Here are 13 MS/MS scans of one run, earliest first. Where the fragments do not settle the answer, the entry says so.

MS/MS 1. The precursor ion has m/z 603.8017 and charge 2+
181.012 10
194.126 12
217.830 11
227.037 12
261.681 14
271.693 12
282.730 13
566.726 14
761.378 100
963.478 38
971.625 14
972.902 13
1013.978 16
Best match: SGVTTPTASTER, 60%
Precursor neutral mass: 1205.589 Da
Fragment ions:
761.378 → y7
963.478 → y9

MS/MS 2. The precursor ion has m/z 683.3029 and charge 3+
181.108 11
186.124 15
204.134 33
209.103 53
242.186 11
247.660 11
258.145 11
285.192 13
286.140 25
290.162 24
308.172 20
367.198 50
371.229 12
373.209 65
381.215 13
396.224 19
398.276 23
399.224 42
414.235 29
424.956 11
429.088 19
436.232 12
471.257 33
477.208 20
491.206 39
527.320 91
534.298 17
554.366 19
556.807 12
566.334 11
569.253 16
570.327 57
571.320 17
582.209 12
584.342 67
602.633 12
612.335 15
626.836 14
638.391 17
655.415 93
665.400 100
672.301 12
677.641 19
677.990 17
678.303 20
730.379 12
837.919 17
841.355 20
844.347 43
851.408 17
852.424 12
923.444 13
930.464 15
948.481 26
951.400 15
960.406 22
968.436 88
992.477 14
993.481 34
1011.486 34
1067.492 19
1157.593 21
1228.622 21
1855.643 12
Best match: KNGDDAAGDHVGLDNSDYGK, 90%
Error: -0.5 ppm
Protein: Putative exocyst complex component sec3 protein (CTHT_0043330, G0S8T7)
Protein positions: 785-804
Precursor neutral mass: 2046.887 Da
Fragment ions:
968.436 → y9
367.198 → y3
844.347 → b9
491.206 → b10++
204.134 → y2
286.140 → internal GLD
960.406 → y19++
841.355 → b17++
1067.492 → y10
569.253 → y5
951.400 → b19++
186.124 → y2-H2O
672.301 → b7

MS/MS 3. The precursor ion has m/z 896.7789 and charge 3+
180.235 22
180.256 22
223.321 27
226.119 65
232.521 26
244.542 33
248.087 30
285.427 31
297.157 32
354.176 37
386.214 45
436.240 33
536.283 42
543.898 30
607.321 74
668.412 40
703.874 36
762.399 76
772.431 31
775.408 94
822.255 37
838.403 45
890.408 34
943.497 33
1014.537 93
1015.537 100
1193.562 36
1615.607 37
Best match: APAPAQAPAPAAPQQQSENTPTQTSTK, 90%
Error: -0.1 ppm
Protein: Uncharacterized protein (CTHT_0025970, G0S697)
Protein positions: 344-370
Precursor neutral mass: 2687.315 Da
Fragment ions:
1015.537 → b12 M+1
775.408 → b9
1014.537 → b12
762.399 → y7
607.321 → b7
536.283 → b6
354.176 → internal PQQ
1193.562 → y11
436.240 → y4
943.497 → b11
297.157 → internal PAQ

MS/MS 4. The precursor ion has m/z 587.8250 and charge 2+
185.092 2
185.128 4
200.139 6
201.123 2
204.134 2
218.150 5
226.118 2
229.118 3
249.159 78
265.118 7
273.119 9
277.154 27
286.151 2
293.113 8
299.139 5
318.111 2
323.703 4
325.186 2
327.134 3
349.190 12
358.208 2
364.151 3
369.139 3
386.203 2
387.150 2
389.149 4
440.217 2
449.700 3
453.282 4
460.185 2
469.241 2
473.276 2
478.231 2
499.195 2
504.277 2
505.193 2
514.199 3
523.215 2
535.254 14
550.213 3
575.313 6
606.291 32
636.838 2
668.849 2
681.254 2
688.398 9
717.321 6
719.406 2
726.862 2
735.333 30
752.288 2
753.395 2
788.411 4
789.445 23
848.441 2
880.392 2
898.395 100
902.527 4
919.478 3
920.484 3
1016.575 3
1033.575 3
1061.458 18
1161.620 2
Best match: SANITIANSVGK, 90%
Error: +0.1 ppm
Protein: Ribosome-associated molecular chaperone SSB1 (SSB1, G0SCU5)
Protein positions: 503-514
Precursor neutral mass: 1173.635 Da
Fragment ions:
789.445 → y8
273.119 → b3
688.398 → y7
575.313 → y6
902.527 → y9
1016.575 → y10
469.241 → b5-H2O
358.208 → a4
386.203 → b4
504.277 → y5
204.134 → y2
Further peaks fit a co-eluting peptide: LYYEAGEMAK [z=2] - y2 218.150, b2 277.154, y3 349.190, b3 440.217, y4 478.231, y5 535.254, y6 606.291, y7 735.333, y8 898.395, y9 1061.458

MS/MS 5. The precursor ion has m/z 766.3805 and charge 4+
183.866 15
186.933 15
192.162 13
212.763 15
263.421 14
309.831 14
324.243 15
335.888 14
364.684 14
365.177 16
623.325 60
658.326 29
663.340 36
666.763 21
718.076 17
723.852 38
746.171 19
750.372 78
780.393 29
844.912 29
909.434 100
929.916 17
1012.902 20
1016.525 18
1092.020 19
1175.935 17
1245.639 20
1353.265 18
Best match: RRTEDPIYTGQEIEEPPSTISSVNTSR, 90%
Error: -0.8 ppm
Protein: LEM-like domain-containing protein (CTHT_0059670, G0SET8)
Protein positions: 249-275
Precursor neutral mass: 3061.493 Da
Fragment ions:
909.434 → b15++
750.372 → y7
623.325 → y12++
723.852 → b12++
663.340 → y6
658.326 → b5
844.912 → b14++
780.393 → b13++
1245.639 → y12
1092.020 → b19-NH3++

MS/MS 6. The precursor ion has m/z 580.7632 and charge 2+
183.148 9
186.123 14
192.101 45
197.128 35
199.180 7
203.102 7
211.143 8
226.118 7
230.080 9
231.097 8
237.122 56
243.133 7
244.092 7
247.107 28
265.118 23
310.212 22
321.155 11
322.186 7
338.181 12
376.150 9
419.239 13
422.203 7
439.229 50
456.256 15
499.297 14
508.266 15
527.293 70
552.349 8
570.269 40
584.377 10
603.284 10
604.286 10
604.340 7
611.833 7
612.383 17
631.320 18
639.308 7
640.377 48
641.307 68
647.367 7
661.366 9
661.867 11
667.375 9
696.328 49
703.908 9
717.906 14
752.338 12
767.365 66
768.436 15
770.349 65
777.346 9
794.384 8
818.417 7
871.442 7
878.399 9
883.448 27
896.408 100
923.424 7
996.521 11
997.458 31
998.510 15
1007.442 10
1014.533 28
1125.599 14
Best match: YTEAGMWFR, 99%
Error: -0.2 ppm
Protein: LCCL domain-containing protein (CTHT_0017330, G0S2I3)
Protein positions: 639-647
Precursor neutral mass: 1159.512 Da
Fragment ions:
896.408 → y7
767.365 → y6
237.122 → a2
696.328 → y5
997.458 → y8
247.107 → b2-H2O
265.118 → b2
508.266 → y3
878.399 → y7-H2O
376.150 → b3-H2O
639.308 → y4
322.186 → y2
Further peaks fit a co-eluting peptide: ARDLALQDGGKPVLIEAMTYR [z=4] - y2 338.181, y3 439.229, b4 456.256, b5 527.293, y4 570.269, b6 640.377, y5 641.307, b7 768.436, y6 770.349, y8 996.521, b11 1125.599

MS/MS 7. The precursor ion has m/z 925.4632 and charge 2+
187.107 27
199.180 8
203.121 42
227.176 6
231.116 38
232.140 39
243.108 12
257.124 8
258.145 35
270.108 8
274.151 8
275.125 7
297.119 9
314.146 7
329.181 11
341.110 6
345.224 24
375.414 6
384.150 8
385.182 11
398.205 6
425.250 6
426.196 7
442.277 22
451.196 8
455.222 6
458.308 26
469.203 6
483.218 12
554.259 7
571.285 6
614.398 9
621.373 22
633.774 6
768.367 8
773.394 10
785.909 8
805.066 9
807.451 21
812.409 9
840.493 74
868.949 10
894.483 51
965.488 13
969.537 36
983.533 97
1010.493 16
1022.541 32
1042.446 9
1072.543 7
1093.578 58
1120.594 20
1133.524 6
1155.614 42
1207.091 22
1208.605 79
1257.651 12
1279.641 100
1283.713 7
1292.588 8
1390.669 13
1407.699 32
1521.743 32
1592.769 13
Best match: SVAANQADAQSWYLLGR, 99%
Error: -0.0 ppm
Protein: Uncharacterized protein (CTHT_0004500, G0RXW2)
Protein positions: 284-300
Precursor neutral mass: 1848.912 Da
Fragment ions:
1279.641 → y11
1208.605 → y10
1093.578 → y9
894.483 → y7
232.140 → y2
258.145 → b3
1407.699 → y12
1022.541 → y8
1521.743 → y13
187.107 → b2
458.308 → y4
345.224 → y3
621.373 → y5
807.451 → y6
1390.669 → y12-NH3
1592.769 → y14
243.108 → internal NQ
329.181 → b4
385.182 → internal AANQ
257.124 → internal AAN
199.180 → internal LL-CO
426.196 → b5-NH3
554.259 → b6-NH3
314.146 → internal ANQ
571.285 → b6
227.176 → internal LL

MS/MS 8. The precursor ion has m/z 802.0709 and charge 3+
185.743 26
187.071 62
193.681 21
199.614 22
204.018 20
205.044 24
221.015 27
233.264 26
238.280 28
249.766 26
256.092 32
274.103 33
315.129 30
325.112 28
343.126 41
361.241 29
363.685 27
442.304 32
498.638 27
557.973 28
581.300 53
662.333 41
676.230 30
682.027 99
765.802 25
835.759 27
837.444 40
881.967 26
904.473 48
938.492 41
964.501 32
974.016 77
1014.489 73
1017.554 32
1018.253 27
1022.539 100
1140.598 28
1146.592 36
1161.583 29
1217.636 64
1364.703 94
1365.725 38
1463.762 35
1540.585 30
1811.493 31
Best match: ADSSPAGGLNAVFAEINKGEDITK, 99%
Error: -0.4 ppm
Protein: Adenylyl cyclase-associated protein (CTHT_0034130, G0S645)
Protein positions: 303-326
Precursor neutral mass: 2403.191 Da
Fragment ions:
1022.539 → y20++
1364.703 → y12
974.016 → y19++
1217.636 → y11
187.071 → b2
904.473 → y8
343.126 → b4-H2O
662.333 → y6
938.492 → y18++
1146.592 → y10
1463.762 → y13
274.103 → b3
256.092 → b3-H2O
1017.554 → y9
361.241 → y3

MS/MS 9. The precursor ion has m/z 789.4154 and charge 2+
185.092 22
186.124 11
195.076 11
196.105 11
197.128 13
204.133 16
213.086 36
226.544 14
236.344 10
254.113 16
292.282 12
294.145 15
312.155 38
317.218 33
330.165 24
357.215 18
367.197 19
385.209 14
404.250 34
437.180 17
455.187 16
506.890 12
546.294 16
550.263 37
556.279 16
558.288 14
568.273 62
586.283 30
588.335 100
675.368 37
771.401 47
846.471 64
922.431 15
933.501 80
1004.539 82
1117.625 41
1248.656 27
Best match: ETVMLASPGDFVALK, 90%
Error: -0.5 ppm
Protein: Proline dehydrogenase (CTHT_0074640, G0SI62)
Protein positions: 100-114
Precursor neutral mass: 1576.816 Da
Fragment ions:
1004.539 → y10
933.501 → y9
846.471 → y8
1117.625 → y11
312.155 → b3-H2O
675.368 → y6-NH3
213.086 → b2-H2O
1248.656 → y12
330.165 → b3
185.092 → internal SP
556.279 → b5-H2O

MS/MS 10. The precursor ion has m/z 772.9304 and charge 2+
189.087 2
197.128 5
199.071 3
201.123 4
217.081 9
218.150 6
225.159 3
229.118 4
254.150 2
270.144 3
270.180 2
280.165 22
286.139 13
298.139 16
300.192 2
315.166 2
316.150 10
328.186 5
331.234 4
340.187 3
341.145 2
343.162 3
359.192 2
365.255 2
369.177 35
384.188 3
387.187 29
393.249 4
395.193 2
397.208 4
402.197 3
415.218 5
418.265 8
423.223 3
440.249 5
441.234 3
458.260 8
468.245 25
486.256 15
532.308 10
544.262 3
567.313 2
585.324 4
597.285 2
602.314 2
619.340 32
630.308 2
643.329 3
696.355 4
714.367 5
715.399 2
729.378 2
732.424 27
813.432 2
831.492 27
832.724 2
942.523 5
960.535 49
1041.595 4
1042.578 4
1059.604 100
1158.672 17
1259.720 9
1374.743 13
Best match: AVDTVVEVLSNSLAK, 99%
Error: +0.3 ppm
Protein: Large ribosomal subunit protein mL60 (CTHT_0022630, G0S4F5)
Protein positions: 37-51
Precursor neutral mass: 1543.846 Da
Fragment ions:
1059.604 → y10
960.535 → y9
369.177 → b4-H2O
619.340 → y6
387.187 → b4
831.492 → y8
732.424 → y7
468.245 → b5-H2O
1158.672 → y11
298.139 → internal VDT-H2O
486.256 → b5
286.139 → b3
1374.743 → y13
532.308 → y5
316.150 → internal VDT
217.081 → internal DT
1259.720 → y12
418.265 → y4
458.260 → a5
218.150 → y2
714.367 → b7
415.218 → internal VDTV
942.523 → y9-H2O
328.186 → internal VVE
696.355 → b7-H2O
585.324 → b6
1041.595 → y10-H2O
201.123 → y2-NH3
1042.578 → y10-NH3
229.118 → internal VE
331.234 → y3
199.071 → internal DT-H2O
402.197 → internal LSNS
813.432 → b8
315.166 → internal LSN
359.192 → a4
189.087 → internal DT-CO
602.314 → y6-NH3
300.192 → internal TVV
715.399 → y7-NH3
567.313 → b6-H2O

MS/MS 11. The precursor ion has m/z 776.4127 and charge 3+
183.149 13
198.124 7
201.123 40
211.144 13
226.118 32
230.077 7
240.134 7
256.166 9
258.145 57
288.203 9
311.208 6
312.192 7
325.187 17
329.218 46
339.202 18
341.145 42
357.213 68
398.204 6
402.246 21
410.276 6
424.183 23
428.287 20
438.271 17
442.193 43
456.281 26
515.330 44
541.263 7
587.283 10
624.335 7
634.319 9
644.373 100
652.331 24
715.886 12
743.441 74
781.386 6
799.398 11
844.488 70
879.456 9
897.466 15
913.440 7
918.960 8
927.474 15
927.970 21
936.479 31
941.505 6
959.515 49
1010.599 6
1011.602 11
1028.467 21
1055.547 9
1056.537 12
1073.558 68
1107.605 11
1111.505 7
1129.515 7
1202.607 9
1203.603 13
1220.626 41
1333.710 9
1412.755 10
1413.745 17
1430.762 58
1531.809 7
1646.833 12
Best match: SIGVVPQDTPLFNDTVELNIR, 99%
Error: -0.3 ppm
Protein: Iron-sulfur clusters transporter ATM1, mitochondrial (CTHT_0050000, G0SBE6)
Protein positions: 516-536
Precursor neutral mass: 2326.216 Da
Fragment ions:
644.373 → y5
743.441 → y6
844.488 → y7
357.213 → b4
1073.558 → y9
1430.762 → y12
258.145 → b3
959.515 → y8
329.218 → a4
515.330 → y4
442.193 → internal PQDT
341.145 → internal PQD
1220.626 → y10
201.123 → b2
226.118 → internal PQ
936.479 → y16++
456.281 → b5
652.331 → internal PQDTPL
402.246 → y3
927.970 → y16-NH3++
428.287 → a5
339.202 → b4-H2O
438.271 → b5-H2O
325.187 → internal VPQ
1413.745 → y12-NH3
927.474 → y16-H2O++
897.466 → b9
211.144 → internal PL
1203.603 → y10-NH3
183.149 → internal PL-CO
1056.537 → y9-NH3
715.886 → y12++
1646.833 → y14
1107.605 → b11
587.283 → internal PLFND
1412.755 → y12-H2O
288.203 → y2
1333.710 → y11
256.166 → internal GVV
1202.607 → y10-H2O
879.456 → b9-H2O
1055.547 → y9-H2O
230.077 → internal ND
240.134 → b3-H2O
1531.809 → y13
312.192 → internal TPL
198.124 → internal PQ-CO
941.505 → y8-H2O

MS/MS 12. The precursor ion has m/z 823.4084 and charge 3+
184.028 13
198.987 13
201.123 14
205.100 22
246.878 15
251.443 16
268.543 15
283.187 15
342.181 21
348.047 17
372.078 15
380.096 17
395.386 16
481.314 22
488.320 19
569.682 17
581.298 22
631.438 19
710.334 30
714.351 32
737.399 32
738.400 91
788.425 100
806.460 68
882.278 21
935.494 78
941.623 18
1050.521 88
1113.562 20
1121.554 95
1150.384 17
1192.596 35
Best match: TMEGPVVLATGGYAADFGENSLLR, 90%
Error: -0.8 ppm
Protein: fumarate reductase (NADH) (CTHT_0054940, G0SBV6)
Protein positions: 185-208
Precursor neutral mass: 2467.203 Da
Fragment ions:
788.425 → y7
1121.554 → y10
1050.521 → y9
935.494 → y8
1192.596 → y11
714.351 → b7
205.100 → a2
1113.562 → b12
488.320 → y4
201.123 → internal SL

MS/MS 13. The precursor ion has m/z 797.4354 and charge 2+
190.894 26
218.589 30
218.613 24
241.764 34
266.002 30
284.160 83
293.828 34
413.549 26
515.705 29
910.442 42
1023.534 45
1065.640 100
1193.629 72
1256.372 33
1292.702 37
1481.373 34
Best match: STIVGLIEGWYSLR, 90%
Error: +0.0 ppm
Protein: Uncharacterized protein (CTHT_0057800, G0SCM9)
Protein positions: 440-453
Precursor neutral mass: 1592.856 Da
Fragment ions:
284.160 → b3-H2O
1193.629 → y10
1023.534 → y8
910.442 → y7
1292.702 → y11

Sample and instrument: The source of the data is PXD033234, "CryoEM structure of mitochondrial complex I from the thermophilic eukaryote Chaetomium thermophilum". The biological material was derived from Thermochaetoides thermophila. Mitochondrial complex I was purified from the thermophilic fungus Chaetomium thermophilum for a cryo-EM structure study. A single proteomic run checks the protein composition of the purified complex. The sample: material: purified mitochondrial complex I. Proteolysis was carried out with trypsin. Data were collected with HCD fragmentation on Orbitrap Fusion Lumos.